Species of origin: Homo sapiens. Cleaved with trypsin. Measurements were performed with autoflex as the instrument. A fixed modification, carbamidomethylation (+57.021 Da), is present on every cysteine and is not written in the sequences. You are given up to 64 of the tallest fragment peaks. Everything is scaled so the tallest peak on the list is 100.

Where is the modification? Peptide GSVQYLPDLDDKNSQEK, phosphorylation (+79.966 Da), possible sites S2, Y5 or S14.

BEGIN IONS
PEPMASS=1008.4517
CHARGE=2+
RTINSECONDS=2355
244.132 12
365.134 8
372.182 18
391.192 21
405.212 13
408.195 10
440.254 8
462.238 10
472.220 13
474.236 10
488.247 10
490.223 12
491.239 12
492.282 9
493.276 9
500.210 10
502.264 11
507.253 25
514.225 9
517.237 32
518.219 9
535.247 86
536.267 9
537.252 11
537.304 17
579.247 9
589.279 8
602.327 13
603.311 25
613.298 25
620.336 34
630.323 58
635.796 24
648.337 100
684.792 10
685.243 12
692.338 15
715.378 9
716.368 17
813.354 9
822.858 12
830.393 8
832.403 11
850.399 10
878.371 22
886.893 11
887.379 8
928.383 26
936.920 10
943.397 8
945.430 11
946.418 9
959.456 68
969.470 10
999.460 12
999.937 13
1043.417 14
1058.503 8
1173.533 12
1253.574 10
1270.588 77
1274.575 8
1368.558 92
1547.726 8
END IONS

The modification is placed on S14, which gives GSVQYLPDLDDKNS[Phospho]QEK. The observation of b5 at 535.247, b6 at 648.337 and y11 at 1368.558 is consistent with S14 and inconsistent with Y5. Putting the modification on S14 matches b5 at 535.247, b6 at 648.337 and y11 at 1368.558; putting it on S2 does not.

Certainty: 99%
Assignments: 685.243 (y5), 813.354 (y6), 928.383 (y7), 1043.417 (y8), 1368.558 (y11), 684.792 (y11^2), 822.858 (y13^2), 886.893 (y14^2), 244.132 (b3), 372.182 (b4), 535.247 (b5), 648.337 (b6), 715.378 (y6-98), 830.393 (y7-98), 945.430 (y8-98), 1058.503 (y9-98), 1173.533 (y10-98), 1270.588 (y11-98), 635.796 (y11-98^2), 692.338 (y12-98^2), 878.371 (y14-17^2), 517.237 (b5-18), 518.219 (b5-17), 630.323 (b6-18), 959.456 (prec-98^2), 999.460 (prec-18^2), 999.937 (prec-17^2), 405.212 (internal-QYL), 502.264 (internal-QYLP)